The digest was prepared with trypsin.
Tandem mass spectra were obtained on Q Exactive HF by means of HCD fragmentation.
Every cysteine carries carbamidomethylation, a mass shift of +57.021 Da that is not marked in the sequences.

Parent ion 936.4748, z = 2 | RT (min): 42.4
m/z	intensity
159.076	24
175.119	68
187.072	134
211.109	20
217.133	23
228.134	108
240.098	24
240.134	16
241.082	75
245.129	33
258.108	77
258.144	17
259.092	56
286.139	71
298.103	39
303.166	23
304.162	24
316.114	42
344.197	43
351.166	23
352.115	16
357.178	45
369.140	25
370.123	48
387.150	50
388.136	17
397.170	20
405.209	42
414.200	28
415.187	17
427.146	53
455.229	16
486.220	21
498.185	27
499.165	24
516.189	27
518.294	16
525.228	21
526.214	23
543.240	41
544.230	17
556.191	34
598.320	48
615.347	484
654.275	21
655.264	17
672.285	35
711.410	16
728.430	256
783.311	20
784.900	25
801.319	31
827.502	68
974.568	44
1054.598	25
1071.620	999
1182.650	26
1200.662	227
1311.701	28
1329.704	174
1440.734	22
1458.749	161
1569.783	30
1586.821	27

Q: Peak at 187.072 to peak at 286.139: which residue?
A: The difference is 99.067, which corresponds to valine (V), residue mass 99.068.

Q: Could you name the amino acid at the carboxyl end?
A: It is arginine (R).

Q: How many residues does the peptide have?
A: Peptide length = 16 residues.

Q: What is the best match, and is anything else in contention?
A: GEVQEEEPFVLPLTER
Certainty: confident, 99%

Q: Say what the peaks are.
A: a2 159.076, y1 175.119, b2 187.072, PF-CO internal 217.133, VQ internal 228.134, QE-H2O internal 240.098, EE-H2O internal 241.082, PF internal 245.129, QE internal 258.108, a3 258.144, EE internal 259.092, b3 286.139, y2 304.162, PFV internal 344.197, EVQ internal 357.178, QEE-H2O internal 369.140, EEE-H2O internal 370.123, QEE internal 387.150, EEE internal 388.136, b4-NH3 397.170, y3 405.209, b4 414.200, EVQE internal 486.220, y4 518.294, b5-H2O 525.228, b5-NH3 526.214, b5 543.240, y5-NH3 598.320, y5 615.347, b6-H2O 654.275, b6-NH3 655.264, b6 672.285, y6-NH3 711.410, y6 728.430, b7-H2O 783.311, y13-H2O++ 784.900, y7 827.502, y8 974.568, y9-NH3 1054.598, y9 1071.620, y10-H2O 1182.650, y10 1200.662, y11-H2O 1311.701, y11 1329.704, y12-H2O 1440.734, y12 1458.749, y13-NH3 1569.783, y13 1586.821

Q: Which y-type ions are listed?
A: y1, y2, y3, y4, y5, y6, y7, y8, y9, y10, y11, y12 and y13.

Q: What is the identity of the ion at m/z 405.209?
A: m/z 405.209 represents y3, namely the last 3 residues (TER), charge 1+.